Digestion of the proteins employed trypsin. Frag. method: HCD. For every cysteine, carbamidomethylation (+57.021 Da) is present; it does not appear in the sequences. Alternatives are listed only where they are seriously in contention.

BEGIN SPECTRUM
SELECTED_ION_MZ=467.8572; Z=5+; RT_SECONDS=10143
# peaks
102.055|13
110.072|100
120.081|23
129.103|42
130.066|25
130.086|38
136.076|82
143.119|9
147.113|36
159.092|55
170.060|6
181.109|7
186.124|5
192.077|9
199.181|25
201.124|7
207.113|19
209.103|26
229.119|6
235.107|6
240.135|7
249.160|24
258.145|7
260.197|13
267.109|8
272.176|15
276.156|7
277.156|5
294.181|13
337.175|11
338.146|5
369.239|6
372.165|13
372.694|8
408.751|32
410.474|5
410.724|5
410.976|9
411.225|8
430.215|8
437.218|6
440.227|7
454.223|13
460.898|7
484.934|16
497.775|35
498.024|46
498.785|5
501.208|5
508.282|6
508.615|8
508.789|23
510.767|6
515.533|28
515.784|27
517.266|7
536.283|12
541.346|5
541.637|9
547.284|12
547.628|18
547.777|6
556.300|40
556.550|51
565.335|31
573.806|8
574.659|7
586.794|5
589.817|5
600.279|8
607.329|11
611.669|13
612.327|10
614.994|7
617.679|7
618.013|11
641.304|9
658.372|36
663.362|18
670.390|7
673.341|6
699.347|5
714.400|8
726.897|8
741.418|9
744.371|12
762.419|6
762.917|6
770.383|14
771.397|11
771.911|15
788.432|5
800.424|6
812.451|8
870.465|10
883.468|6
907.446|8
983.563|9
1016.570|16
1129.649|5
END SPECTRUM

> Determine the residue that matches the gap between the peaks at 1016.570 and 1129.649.
The gap equals 113.079 and corresponds to leucine or isoleucine (L/I), which has a residue mass of 113.084.

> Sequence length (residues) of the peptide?
20 residues.

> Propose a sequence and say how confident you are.
LYAHEVVAHWIAESRIAIEK (prob. 99%)

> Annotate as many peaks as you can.
147.113 is y1, 276.156 is y2, 408.751 is y7^2, 1016.570 is y9, 508.789 is y9^2, 1129.649 is y10, 565.335 is y10^2, 658.372 is y11^2, 726.897 is y12^2, 484.934 is y12^3, 762.419 is y13^2, 508.615 is y13^3, 541.637 is y14^3, 574.659 is y15^3, 617.679 is y16^3, 663.362 is y17^3, 277.156 is b2, 883.468 is b8, 510.767 is b9^2, 129.103 is y1-H2O, 130.086 is y1-NH3, 258.145 is y2-H2O, 130.066 is y2-NH3^2, 249.160 is a2, 181.109 is internal-AH-CO, 201.124 is internal-EV-CO, 207.113 is internal-YA-CO, 209.103 is internal-AH, 229.119 is internal-EV, 235.107 is internal-YA, 267.109 is internal-HE, 338.146 is internal-AHE, 372.165 is internal-YAH, 437.218 is internal-AHEV, 501.208 is internal-YAHE, 102.055 is Imm-E, 110.072 is Imm-H, 136.076 is Imm-Y, 159.092 is Imm-W, 618.013 is y16^3 13C, 762.917 is y13^2 13C

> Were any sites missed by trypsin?
Missed sites: 1, after R15.

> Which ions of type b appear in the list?
b2, b8 and b9.

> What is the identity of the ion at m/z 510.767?
The identity of the m/z 510.767 peak is b9^2: the first 9 residues (LYAHEVVAH), charge 2+.